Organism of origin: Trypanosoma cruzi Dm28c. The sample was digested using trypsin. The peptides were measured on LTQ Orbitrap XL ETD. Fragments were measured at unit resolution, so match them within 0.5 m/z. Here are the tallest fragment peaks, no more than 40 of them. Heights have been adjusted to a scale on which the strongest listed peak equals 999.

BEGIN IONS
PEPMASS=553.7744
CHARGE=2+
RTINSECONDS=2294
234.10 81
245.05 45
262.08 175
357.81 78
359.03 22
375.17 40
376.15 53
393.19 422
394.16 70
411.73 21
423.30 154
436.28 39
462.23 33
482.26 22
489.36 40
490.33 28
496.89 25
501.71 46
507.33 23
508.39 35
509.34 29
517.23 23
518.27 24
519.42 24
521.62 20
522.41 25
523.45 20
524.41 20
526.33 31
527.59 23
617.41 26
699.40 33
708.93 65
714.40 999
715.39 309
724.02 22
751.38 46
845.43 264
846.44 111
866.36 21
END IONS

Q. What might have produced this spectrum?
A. NFMPQTVNR
Reliability: 99%

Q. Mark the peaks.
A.
* 234.10 = a2
* 262.08 = b2
* 375.17 = b3-H2O
* 376.15 = b3-NH3
* 393.19 = b3
* 394.16 = b3 M+1
* 423.30 = y7^2
* 489.36 = y4
* 617.41 = y5
* 714.40 = y6
* 715.39 = y6 M+1
* 845.43 = y7
* 846.44 = y7 M+1

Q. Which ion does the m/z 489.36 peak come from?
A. At m/z 489.36 the ion is y4, which denotes the last 4 residues (TVNR), charge 1+.